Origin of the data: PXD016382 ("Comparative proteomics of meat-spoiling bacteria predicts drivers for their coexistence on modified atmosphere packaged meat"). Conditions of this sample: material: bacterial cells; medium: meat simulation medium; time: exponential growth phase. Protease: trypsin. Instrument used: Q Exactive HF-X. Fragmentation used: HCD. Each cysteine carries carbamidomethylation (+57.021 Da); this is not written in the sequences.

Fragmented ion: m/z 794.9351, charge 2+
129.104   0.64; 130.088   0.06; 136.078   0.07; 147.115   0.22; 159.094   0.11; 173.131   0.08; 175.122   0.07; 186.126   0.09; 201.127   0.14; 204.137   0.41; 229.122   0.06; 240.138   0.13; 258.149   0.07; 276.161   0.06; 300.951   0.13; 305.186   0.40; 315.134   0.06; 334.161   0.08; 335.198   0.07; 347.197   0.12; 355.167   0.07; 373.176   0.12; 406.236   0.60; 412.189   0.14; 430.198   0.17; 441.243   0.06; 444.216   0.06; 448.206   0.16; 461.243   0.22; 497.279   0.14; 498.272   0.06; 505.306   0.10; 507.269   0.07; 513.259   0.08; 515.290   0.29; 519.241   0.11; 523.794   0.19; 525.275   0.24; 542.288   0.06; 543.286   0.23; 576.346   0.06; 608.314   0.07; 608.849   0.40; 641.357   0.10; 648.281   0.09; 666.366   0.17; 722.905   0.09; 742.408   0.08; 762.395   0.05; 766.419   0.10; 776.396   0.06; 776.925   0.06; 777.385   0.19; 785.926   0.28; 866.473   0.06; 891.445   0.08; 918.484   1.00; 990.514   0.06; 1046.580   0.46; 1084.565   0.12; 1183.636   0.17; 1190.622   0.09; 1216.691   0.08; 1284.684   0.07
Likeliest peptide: GSLDGIKPNMAVTTGK (confident)
Calculated mass: 1587.8290 Da
Mass error: +16.7 ppm
Identified fragments:
* 918.484 = y_9
* 129.104 = y_1-18
* 406.236 = y_4
* 1046.580 = y_10
* 204.137 = y_2
* 305.186 = y_3
* 608.849 = y_12(2+)
* 515.290 = a_6
* 785.926 = p-18(2+)
* 525.275 = b_6-18
* 543.286 = b_6
* 147.115 = y_1
* 523.794 = y_10(2+)
* 1183.636 = b_12
* 666.366 = y_13(2+)
* 430.198 = b_5
* 412.189 = b_5-18
* 201.127 = internal SL
* 240.138 = b_3-18
* 373.176 = b_4
* 1084.565 = b_11
* 766.419 = y_15(2+)
* 505.306 = y_5
* 186.126 = y_2-18
* 722.905 = y_14(2+)
* 173.131 = internal SL-28
* 1216.691 = y_12
* 513.259 = internal PNMAV
* 507.269 = b_10(2+)
* 355.167 = b_4-18
* 258.149 = b_3
* 1284.684 = b_13
* 130.088 = y_1-17
* 576.346 = y_6
* 229.122 = internal LD